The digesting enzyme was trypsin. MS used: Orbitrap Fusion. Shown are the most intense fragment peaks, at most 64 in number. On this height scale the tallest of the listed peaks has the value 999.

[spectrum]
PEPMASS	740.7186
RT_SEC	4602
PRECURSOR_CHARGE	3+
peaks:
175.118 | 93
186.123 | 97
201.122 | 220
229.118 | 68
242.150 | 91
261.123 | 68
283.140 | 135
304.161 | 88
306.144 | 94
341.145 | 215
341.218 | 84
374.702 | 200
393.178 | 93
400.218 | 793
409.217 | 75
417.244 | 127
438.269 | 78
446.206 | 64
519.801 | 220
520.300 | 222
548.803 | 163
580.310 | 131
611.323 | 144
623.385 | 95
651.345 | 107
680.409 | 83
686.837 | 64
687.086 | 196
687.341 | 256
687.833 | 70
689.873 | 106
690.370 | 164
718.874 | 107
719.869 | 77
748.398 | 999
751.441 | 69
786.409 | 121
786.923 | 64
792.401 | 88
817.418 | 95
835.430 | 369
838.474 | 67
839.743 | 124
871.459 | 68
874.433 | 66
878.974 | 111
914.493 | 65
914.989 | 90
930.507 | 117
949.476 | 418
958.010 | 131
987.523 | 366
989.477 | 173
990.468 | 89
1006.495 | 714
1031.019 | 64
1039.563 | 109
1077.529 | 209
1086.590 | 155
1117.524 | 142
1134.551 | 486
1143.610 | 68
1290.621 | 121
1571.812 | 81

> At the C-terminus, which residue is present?
Arginine (R)

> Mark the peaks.
175.118 y1, 186.123 internal GK, 242.150 internal AIG, 304.161 y2, 306.144 b3, 341.218 internal AIGV, 374.702 y6++, 393.178 b4, 400.218 y3-NH3, 409.217 b9++, 417.244 y3, 438.269 internal PAIGV, 446.206 b5-H2O, 580.310 y4, 651.345 y5, 748.398 y6, 786.409 y16++, 817.418 b9, 835.430 y7, 878.974 y18++, 914.493 y19++, 914.989 y19++ M+1, 930.507 b10, 949.476 y8, 958.010 y20++, 987.523 b11, 989.477 y9-NH3, 1006.495 y9, 1031.019 y21-NH3++, 1077.529 y10, 1086.590 b12, 1117.524 y11-NH3, 1134.551 y11, 1143.610 b13, 1571.812 y16

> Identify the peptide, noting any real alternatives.
AAYSAGKPAIGVGAGNSPAYIER, probability 99%

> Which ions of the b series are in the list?
b3, b4, b9, b10, b11, b12 and b13.

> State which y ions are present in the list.
y1, y2, y3, y4, y5, y6, y7, y8, y9, y10, y11, y16, y18, y19 and y20.

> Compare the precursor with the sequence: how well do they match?
Since the calculated m/z is 740.7184, the error works out to +0.2 ppm.

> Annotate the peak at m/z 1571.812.
The ion y16 accounts for m/z 1571.812: the last 16 residues (PAIGVGAGNSPAYIER), charge 1+.